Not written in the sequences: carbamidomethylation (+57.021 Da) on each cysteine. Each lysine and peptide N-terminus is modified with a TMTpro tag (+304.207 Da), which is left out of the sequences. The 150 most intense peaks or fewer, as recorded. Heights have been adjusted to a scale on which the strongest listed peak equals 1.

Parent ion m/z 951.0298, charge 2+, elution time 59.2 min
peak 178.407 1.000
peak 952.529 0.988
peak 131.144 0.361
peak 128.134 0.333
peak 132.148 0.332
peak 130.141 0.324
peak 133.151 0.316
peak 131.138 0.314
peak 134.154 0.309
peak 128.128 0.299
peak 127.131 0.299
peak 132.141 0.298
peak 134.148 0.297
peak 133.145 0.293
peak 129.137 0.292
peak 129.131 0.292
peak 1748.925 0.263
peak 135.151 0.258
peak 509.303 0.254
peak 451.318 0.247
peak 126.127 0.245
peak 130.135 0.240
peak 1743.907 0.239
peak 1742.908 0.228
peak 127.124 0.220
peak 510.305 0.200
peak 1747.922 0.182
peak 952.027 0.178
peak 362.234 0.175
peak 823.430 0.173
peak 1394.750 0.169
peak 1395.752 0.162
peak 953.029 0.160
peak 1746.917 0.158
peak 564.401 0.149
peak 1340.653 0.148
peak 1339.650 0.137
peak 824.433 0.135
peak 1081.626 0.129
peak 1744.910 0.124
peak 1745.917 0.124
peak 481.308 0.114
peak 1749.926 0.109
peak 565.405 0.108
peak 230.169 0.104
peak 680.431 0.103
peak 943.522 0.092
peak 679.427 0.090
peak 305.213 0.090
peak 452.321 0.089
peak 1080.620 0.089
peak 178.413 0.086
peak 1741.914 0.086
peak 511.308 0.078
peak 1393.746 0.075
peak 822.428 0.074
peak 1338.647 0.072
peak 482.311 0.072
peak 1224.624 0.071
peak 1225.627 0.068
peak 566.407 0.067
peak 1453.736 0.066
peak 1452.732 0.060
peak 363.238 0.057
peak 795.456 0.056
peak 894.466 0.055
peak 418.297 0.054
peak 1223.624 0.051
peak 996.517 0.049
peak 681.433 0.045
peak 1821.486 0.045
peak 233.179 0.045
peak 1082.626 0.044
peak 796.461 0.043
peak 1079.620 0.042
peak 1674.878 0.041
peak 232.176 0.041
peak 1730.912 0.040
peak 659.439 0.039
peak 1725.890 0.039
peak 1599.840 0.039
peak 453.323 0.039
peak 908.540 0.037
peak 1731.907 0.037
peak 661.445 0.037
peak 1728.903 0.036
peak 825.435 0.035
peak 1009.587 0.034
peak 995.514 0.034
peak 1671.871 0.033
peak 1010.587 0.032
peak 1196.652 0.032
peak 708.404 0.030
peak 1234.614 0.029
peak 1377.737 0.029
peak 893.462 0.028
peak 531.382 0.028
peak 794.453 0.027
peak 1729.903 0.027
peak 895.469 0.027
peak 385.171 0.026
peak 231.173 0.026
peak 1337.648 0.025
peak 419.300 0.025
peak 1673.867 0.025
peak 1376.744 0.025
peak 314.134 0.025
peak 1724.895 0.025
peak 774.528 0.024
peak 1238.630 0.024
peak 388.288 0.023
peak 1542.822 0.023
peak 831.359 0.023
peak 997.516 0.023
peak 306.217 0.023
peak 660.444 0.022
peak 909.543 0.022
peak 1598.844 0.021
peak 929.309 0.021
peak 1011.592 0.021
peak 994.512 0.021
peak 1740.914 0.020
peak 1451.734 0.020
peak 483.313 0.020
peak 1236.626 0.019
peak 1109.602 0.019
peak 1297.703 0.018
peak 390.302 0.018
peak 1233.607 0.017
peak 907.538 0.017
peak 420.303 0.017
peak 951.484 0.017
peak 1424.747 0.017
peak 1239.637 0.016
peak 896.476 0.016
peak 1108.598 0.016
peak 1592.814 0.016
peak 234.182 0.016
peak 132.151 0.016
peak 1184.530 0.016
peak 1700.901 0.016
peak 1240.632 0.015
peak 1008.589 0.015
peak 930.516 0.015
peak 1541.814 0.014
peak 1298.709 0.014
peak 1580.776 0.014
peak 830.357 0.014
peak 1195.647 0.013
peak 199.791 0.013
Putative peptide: GFPTDATLDDIK
Confidence: almost certain, 99%
Modified residues: only the fixed ones; Mass error: +0.6 ppm; Explained intensity: 47%; Bonds covered: 9 of 11; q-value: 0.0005; From protein: Lupus La protein (SSB, P05455); Protein positions: 117-128; Protein's organism: Homo sapiens; Order not shown by the fragments: P3-D5
Marked peaks: 126.127: reporter ion, 127.124: reporter ion, 127.131: reporter ion, 128.128: reporter ion, 128.134: reporter ion, 129.131: reporter ion, 129.137: reporter ion, 130.135: reporter ion, 130.141: reporter ion, 131.138: reporter ion, 131.144: reporter ion, 132.141: reporter ion, 132.148: reporter ion, 132.151: reporter ion, 133.145: reporter ion, 133.151: reporter ion, 134.148: reporter ion, 134.154: reporter ion, 135.151: reporter ion, 305.213: tag ion, 306.217: tag ion M+1, 314.134: PTD internal, 362.234: b1, 363.238: b1 M+1, 385.171: PTDA internal, 451.318: y1, 452.321: y1 M+1, 453.323: y1 M+2, 481.308: a2, 482.311: a2 M+1, 483.313: a2 M+2, 509.303: b2, 564.401: y2, 565.405: y2 M+1, 566.407: y2 M+2, 679.427: y3, 794.453: y4, 822.428: b5, 893.462: b6, 907.538: y5, 994.512: b7, 1008.589: y6, 1079.620: y7, 1337.648: b10

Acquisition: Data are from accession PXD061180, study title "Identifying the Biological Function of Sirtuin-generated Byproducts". The sample comes from Homo sapiens. Experimental condition: strain: HCT116; material: cell lysate; extract: soluble fraction after 48-58 °C heat gradient; multiplexed treatments: water control, O-acetyl-ADP-ribose, ADP-ribose, nicotinamide, NAD, AMP (1 mM each). Protease: trypsin. The instrument in this experiment was Orbitrap Fusion Lumos; ions were fragmented by HCD.